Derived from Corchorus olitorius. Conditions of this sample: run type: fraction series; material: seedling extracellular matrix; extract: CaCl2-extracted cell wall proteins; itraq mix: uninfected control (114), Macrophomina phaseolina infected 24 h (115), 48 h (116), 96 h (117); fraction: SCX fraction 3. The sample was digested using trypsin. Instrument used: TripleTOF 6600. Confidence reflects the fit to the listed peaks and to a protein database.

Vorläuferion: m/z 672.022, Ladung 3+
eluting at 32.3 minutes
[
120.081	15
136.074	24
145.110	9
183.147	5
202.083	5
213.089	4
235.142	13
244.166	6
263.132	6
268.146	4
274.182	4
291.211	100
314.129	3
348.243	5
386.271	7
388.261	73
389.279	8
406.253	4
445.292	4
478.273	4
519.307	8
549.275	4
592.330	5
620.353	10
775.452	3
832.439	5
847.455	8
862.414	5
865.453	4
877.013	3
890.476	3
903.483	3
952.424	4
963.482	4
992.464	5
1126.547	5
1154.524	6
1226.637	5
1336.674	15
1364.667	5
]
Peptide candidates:
- [+144.1021]-YAVNSVSFVAPDTPMK[+144.1021] (prob. 98%)
Mods: an iTRAQ 4-plex tag on the N-terminus and an iTRAQ 4-plex tag on K16 | Calculated monoisotopic mass: 2013.0485 Da | Explained intensity: 49% | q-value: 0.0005 | From protein: Multicopper oxidase, type 1 (COLO4_26051, A0A1R3HZ71) | Protein's organism: Corchorus olitorius | Precursor neutral mass: 2013.044 Da | Stretches of unproven order: Y1-V3, S5-S7, F8-V9, P11-D12, P14-M15
Matched peaks:
| m/z | ion |
|---|---|
| 120.081 | imm F |
| 136.074 | imm Y |
| 145.110 | whole tag |
| 202.083 | internal NS |
| 213.089 | internal PD |
| 291.211 | y1 |
| 478.273 | b3 |
| 519.307 | y3 |
| 592.330 | b4 |
| 620.353 | y4 |
| 832.439 | y6 |
| 847.455 | b7-H2O |
| 865.453 | b7 |
| 903.483 | y7 |